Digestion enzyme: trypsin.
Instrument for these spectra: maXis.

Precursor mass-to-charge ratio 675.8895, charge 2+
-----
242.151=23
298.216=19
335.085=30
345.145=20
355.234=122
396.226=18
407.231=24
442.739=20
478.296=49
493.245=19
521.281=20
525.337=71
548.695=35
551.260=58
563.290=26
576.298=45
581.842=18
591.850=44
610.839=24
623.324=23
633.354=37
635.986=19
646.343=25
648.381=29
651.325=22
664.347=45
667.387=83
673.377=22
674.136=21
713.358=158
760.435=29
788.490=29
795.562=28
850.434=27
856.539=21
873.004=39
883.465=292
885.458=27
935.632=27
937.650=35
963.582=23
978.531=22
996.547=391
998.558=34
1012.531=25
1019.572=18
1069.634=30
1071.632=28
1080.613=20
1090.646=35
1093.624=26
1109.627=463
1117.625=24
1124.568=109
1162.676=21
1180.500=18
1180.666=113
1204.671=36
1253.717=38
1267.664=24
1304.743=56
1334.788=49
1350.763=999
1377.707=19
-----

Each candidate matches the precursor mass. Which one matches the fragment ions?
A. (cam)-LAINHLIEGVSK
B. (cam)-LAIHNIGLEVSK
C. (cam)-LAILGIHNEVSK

C ((cam)-LAILGIHNEVSK).

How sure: 0.85
Peaks accounted for: 576.298 -> y5; 713.358 -> y6; 883.465 -> y8; 996.547 -> y9; 1109.627 -> y10; 1180.666 -> y11; 242.151 -> b2; 355.234 -> b3; 525.337 -> b5; 1117.625 -> b10; 1204.671 -> b11; 978.531 -> y9-18; 581.842 -> y11-18^2; 667.387 -> prec-17^2